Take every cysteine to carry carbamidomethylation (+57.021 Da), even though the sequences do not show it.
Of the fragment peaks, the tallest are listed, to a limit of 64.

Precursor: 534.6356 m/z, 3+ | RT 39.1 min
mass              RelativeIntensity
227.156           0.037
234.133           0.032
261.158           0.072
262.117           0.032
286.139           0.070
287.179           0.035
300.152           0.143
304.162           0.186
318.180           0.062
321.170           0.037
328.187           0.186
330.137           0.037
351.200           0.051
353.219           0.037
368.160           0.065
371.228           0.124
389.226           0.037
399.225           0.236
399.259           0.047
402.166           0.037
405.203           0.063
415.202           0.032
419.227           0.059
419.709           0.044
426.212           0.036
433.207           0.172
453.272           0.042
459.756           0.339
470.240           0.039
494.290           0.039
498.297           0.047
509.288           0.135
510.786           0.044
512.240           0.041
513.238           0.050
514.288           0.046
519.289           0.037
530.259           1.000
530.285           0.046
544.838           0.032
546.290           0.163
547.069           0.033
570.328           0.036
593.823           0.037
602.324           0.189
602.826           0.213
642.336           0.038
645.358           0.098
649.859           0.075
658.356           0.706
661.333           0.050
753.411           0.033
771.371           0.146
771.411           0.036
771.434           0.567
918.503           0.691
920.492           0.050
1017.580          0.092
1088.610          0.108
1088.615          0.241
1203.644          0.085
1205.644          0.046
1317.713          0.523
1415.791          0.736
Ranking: {"SVVLDAVFLKPEER": 0.99}
Modifications: none | Chemical formula: C73H120N18O22 | Matched intensity: 70% | Bonds covered: 10 of 13 | Organism: Caulobacter vibrioides | Observed mass: 1600.885 Da
Peaks accounted for:
261.158  internal-FL
286.139  internal-DAV
304.162  y2
318.180  internal-AVF
321.170  y5-NH3^2
328.187  internal-VLD
399.225  internal-VLDA
399.259  b4
415.202  y3-H2O
433.207  y3
459.756  y7^2
509.288  y8^2
512.240  y4-H2O
513.238  y4-NH3
514.288  b5
530.259  y4
602.324  y10^2
602.826  y10^2 13C
649.859  b12^2
658.356  y5
753.411  y6-H2O
771.434  y6
918.503  y7
1017.580  y8
1088.610  y9
1203.644  y10
1415.791  y12

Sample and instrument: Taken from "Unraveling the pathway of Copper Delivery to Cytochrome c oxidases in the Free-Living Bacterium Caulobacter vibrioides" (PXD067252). Material from Caulobacter vibrioides NA1000 was analysed. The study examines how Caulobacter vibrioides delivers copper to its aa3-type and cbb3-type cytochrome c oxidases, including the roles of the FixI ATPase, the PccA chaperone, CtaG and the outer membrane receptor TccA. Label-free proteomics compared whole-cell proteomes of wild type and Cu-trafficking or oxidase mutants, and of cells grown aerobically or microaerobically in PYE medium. Conditions of this sample: strain: NA1000; material: whole cells. Digestion enzyme: trypsin. The measurements were made on timsTOF Pro.